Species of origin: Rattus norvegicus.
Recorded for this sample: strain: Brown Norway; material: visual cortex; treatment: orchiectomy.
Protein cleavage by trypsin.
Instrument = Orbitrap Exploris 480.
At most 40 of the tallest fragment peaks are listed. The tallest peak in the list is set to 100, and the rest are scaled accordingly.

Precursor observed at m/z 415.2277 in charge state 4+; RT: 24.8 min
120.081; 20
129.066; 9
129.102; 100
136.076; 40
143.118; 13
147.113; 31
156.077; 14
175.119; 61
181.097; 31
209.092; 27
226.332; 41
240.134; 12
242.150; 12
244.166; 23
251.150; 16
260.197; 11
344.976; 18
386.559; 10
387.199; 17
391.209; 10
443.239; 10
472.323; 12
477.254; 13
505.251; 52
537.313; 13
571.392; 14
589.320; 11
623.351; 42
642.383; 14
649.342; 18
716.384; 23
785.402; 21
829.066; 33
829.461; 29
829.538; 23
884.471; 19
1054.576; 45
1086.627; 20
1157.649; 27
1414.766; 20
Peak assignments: 120.081: immonium F, 175.119: y1, 391.209: b3, 443.239: y3-NH3, 477.254: a4, 505.251: b4, 785.402: y6, 884.471: y7, 1054.576: y9
First choice: RFSNVGLVHTSERR
Confidence in the match: very likely
Chemical formula: C70H116N26O21
Intensity explained: 26%
Observed mass: 1656.882 Da
Residues whose order the peaks leave open: R1-S3, G6-L7, H9-R13